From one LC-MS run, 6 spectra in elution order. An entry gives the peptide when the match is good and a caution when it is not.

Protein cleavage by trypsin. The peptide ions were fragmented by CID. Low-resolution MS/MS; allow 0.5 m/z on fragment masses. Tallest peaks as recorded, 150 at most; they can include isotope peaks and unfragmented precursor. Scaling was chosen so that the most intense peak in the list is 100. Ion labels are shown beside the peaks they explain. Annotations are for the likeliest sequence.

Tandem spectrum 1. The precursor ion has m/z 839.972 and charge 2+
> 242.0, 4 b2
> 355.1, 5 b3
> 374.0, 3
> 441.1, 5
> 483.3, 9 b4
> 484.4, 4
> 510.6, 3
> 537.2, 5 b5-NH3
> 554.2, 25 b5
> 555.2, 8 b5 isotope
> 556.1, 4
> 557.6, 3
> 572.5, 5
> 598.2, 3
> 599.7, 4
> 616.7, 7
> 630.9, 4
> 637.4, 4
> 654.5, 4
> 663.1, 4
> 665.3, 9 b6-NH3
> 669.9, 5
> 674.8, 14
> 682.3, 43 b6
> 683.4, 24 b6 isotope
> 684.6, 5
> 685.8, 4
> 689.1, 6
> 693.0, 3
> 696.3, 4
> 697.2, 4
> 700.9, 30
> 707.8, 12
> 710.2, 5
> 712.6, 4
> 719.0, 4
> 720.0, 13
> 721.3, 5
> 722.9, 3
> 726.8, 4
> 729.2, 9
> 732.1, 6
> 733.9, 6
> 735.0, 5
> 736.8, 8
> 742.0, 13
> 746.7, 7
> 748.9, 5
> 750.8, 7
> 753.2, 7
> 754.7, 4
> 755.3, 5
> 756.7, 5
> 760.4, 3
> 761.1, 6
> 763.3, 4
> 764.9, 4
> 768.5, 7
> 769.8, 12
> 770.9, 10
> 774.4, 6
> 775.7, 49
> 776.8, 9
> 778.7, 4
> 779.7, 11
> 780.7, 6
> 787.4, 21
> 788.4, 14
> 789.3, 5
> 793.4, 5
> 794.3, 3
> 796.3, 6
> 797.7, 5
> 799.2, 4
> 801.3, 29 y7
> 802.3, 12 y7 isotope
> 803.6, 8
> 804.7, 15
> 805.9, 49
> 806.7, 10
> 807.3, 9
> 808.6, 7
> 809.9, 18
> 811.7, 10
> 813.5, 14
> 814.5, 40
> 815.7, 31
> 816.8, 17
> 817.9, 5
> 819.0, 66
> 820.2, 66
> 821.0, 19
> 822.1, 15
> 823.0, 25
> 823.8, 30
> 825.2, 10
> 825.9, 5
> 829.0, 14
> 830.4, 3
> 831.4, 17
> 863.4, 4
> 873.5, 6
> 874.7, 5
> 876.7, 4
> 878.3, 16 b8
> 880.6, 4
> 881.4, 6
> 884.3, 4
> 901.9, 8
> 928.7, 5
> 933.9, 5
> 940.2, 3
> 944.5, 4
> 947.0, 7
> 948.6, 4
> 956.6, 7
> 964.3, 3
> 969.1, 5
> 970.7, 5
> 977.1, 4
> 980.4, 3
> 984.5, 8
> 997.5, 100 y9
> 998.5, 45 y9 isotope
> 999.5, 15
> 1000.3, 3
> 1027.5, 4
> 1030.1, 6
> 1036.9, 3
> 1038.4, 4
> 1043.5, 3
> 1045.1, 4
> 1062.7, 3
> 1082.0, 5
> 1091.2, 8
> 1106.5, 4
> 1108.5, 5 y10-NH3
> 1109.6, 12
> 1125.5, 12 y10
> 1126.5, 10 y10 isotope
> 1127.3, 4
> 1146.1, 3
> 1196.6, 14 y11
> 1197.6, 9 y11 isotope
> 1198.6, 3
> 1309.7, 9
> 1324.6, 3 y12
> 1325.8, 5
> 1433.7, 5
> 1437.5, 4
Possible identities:
* [Carbamidomethyl]-LALQAQPVPDELVTK | 0.80

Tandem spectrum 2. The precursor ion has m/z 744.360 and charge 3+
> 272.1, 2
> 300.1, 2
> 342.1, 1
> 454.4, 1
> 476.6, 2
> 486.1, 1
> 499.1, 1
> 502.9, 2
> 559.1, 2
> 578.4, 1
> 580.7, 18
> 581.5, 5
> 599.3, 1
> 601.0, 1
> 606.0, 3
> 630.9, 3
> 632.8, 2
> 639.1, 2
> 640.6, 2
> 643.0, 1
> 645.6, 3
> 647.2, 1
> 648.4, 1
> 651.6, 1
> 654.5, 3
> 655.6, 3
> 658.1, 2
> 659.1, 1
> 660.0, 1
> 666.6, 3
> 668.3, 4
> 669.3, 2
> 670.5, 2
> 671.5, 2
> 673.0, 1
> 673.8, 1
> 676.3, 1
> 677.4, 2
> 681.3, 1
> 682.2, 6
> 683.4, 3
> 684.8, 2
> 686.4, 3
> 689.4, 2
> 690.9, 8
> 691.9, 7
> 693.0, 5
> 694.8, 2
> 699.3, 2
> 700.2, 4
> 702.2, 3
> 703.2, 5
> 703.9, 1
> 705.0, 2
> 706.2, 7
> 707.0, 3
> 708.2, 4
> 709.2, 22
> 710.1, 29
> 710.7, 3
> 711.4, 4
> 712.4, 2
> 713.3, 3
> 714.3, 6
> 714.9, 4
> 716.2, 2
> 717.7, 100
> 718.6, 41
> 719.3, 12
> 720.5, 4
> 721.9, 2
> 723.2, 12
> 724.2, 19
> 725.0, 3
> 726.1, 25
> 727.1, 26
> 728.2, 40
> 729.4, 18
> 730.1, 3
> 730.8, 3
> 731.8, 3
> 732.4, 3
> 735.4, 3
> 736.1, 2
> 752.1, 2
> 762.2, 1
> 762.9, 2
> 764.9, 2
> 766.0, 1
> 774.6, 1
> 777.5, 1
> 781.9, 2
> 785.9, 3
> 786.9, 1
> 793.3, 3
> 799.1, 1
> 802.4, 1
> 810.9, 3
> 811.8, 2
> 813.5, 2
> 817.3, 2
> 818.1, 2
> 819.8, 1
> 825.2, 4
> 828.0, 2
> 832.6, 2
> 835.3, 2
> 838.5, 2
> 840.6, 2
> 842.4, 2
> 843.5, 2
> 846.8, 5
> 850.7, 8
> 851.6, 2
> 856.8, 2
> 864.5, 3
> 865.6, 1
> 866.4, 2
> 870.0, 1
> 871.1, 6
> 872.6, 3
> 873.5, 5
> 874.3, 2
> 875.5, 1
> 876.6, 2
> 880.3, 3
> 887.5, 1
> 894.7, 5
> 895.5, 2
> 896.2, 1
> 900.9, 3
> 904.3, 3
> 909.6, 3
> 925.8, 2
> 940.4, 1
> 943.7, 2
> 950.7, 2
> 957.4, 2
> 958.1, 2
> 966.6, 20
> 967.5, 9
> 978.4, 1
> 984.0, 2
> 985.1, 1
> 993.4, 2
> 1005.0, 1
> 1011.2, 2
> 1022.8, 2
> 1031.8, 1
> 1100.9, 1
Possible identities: none found

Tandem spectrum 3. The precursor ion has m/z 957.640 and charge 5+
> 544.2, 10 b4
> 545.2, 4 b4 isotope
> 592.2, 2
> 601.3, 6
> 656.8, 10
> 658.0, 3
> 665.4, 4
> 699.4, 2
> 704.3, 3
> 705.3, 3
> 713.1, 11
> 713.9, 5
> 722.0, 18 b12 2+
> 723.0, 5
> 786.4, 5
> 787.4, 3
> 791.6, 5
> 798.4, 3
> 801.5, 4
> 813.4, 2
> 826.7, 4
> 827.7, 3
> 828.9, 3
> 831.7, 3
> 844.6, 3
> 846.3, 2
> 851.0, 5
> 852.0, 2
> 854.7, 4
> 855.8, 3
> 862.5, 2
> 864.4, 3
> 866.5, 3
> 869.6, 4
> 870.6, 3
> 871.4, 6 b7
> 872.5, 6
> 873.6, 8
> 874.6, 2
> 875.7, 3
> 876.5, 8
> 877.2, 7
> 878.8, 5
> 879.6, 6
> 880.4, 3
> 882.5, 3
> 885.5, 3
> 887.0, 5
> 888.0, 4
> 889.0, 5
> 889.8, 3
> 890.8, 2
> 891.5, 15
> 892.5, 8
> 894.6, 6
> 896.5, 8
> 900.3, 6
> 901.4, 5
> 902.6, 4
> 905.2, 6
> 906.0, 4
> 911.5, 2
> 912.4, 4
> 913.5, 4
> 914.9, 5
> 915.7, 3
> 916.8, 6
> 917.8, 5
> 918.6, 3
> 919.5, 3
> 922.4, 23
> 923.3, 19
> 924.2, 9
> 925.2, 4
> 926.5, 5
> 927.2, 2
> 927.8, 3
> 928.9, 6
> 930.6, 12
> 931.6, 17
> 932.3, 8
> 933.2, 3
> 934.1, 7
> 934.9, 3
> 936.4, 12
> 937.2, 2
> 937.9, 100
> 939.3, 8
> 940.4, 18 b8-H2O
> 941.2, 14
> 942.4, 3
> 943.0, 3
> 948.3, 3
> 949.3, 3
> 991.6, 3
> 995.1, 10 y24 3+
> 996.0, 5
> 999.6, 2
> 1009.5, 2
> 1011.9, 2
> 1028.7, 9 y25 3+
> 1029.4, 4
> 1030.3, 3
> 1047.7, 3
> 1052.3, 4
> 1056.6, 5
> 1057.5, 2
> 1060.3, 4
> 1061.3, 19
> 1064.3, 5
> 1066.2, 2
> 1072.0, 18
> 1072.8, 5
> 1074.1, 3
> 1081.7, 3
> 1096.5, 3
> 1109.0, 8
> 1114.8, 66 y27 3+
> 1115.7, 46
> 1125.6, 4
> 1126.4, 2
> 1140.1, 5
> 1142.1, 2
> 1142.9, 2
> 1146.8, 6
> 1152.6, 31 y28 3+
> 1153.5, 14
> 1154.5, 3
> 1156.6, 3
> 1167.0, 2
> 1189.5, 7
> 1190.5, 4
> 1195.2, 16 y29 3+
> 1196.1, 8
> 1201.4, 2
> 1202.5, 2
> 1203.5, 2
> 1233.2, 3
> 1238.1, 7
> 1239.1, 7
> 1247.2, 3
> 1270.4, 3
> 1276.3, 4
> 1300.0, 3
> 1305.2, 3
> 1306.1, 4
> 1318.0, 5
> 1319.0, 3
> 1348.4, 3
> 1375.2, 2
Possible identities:
* RC[Carbamidomethyl]VQPTESNEQIEETDVYQDLC[Carbamidomethyl]WEHLSEEYVC[Carbamidomethyl]SRPLVGK as its M+1 isotope | 0.80

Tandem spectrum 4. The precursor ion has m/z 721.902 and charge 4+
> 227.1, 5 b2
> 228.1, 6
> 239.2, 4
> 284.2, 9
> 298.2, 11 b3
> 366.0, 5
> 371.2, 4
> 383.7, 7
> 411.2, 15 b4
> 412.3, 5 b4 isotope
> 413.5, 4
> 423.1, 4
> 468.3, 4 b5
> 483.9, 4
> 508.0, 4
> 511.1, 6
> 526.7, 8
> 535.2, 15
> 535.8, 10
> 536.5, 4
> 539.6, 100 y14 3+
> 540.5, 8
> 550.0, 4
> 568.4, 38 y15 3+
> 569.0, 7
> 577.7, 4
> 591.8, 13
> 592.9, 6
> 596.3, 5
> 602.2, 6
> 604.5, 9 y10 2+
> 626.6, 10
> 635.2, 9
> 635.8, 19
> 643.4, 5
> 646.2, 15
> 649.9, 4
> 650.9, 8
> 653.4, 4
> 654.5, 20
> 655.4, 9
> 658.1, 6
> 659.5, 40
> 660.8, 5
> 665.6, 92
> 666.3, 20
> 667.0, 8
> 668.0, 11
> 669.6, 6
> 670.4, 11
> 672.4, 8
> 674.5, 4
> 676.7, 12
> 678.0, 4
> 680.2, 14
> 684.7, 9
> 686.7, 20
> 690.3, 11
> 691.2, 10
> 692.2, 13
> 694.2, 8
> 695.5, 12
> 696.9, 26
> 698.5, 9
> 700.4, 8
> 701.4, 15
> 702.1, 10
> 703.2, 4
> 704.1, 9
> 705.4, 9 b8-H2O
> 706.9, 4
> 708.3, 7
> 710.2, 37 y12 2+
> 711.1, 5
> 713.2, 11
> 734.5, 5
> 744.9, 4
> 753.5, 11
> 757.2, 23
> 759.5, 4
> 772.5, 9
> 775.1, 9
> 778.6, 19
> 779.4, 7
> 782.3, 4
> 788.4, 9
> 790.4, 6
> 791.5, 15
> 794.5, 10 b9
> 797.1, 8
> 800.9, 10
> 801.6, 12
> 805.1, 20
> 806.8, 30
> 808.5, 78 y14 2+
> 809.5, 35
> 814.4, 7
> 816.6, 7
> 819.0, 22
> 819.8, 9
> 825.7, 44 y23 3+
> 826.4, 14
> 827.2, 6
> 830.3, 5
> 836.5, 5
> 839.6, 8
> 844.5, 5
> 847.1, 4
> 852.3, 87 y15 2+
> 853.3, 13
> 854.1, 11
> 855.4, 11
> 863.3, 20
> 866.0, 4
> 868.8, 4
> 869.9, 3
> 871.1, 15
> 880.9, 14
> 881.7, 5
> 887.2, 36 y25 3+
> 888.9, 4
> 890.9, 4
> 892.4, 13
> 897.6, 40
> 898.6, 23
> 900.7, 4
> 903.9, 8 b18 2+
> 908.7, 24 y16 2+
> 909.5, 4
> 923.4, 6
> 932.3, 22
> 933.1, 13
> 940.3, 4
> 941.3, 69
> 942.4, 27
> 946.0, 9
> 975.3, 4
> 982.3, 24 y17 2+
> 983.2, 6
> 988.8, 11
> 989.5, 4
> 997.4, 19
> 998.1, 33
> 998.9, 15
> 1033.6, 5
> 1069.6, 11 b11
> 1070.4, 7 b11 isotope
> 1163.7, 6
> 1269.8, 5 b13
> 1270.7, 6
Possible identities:
* IIALGPTGAQFLSPVIVEIPHFASH[Carbamidomethyl]GR | 0.40
* IIALGPTGAQFLSPVIVEIPH[Carbamidomethyl]FASHGR | 0.30

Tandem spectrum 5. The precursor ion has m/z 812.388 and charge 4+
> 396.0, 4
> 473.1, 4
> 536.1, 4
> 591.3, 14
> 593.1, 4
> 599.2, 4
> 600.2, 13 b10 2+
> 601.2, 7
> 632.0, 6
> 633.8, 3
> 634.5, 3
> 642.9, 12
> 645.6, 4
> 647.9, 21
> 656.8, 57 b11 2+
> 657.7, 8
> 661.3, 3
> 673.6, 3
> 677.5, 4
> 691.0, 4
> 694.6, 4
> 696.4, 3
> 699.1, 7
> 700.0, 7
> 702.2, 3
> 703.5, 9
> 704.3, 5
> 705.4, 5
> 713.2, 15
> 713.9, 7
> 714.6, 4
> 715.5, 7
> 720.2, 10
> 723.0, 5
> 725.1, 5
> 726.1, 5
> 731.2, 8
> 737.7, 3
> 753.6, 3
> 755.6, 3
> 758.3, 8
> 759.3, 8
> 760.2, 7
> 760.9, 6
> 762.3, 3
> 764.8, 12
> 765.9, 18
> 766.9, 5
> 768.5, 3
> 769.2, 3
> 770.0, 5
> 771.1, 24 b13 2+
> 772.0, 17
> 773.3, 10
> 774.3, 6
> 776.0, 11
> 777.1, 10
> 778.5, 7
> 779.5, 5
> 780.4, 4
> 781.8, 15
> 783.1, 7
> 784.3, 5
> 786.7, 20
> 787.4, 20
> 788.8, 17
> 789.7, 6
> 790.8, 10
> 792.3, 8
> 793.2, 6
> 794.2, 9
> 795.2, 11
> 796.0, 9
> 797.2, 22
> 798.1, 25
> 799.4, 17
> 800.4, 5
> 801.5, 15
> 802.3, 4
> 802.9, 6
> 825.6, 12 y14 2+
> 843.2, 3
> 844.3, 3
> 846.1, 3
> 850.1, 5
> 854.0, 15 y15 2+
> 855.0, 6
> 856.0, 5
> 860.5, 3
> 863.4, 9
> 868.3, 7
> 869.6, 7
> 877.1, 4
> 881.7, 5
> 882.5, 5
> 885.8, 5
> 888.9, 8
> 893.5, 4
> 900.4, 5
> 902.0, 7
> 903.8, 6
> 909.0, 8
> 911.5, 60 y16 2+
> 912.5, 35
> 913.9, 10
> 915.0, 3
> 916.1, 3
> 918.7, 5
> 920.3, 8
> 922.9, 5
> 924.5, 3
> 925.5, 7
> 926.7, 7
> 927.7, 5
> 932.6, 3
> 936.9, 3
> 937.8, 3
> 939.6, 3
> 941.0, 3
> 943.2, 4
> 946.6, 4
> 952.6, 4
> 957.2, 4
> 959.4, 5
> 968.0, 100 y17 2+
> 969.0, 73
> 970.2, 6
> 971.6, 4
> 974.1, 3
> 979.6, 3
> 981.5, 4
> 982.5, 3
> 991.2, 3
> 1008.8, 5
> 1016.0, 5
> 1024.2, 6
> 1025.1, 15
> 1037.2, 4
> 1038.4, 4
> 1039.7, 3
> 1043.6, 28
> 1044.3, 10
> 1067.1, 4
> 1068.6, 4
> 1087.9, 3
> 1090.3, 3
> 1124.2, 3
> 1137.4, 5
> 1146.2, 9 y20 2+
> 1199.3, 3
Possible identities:
* SRYGESYLDQILN[Deamidated]GMDEELGSLEELEKK | 0.85
Molecular formula: C139H220N34O53S

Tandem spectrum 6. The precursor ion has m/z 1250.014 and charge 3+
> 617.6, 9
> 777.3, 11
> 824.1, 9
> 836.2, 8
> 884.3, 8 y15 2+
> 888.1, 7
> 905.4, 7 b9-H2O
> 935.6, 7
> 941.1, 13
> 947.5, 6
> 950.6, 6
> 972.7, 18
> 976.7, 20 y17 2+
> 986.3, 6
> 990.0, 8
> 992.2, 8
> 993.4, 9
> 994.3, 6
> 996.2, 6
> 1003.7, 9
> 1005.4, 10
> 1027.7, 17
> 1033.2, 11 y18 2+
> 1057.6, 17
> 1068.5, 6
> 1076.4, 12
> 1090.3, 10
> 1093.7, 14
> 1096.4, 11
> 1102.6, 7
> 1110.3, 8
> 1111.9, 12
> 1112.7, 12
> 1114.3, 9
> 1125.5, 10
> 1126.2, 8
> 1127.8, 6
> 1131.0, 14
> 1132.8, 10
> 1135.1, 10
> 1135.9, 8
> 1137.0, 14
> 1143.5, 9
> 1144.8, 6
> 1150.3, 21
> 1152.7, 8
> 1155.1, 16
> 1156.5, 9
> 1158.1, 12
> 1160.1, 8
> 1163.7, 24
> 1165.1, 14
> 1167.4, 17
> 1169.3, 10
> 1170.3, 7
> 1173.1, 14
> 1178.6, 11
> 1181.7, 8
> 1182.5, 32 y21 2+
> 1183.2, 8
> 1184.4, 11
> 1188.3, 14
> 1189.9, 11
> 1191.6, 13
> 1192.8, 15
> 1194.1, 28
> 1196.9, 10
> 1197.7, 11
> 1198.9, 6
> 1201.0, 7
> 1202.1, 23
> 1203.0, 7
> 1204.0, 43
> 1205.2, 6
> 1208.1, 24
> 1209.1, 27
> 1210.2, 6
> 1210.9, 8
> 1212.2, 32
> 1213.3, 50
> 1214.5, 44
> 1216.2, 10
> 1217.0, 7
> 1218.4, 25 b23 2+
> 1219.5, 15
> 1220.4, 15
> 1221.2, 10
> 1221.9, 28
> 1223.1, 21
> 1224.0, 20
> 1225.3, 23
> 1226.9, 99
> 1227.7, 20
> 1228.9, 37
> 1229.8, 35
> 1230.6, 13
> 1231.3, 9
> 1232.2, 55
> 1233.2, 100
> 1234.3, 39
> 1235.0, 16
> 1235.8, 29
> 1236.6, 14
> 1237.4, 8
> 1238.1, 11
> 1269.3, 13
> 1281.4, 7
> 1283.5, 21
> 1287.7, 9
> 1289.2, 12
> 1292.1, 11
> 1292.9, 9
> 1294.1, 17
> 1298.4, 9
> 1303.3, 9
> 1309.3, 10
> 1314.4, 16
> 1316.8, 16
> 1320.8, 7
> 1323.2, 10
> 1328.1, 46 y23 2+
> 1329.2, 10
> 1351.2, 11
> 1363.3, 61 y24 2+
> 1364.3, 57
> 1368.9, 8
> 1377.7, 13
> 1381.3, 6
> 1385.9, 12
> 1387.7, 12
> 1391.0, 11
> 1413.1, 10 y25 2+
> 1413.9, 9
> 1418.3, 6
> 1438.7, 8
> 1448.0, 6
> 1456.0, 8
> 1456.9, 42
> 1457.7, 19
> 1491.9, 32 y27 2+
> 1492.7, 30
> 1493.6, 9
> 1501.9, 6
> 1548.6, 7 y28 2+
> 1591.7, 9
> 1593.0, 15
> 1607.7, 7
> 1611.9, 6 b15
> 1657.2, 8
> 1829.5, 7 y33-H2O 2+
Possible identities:
* AYTTQSLASVAYQINALANNVLQLLDIQASQLRR as its M+1 isotope | 0.80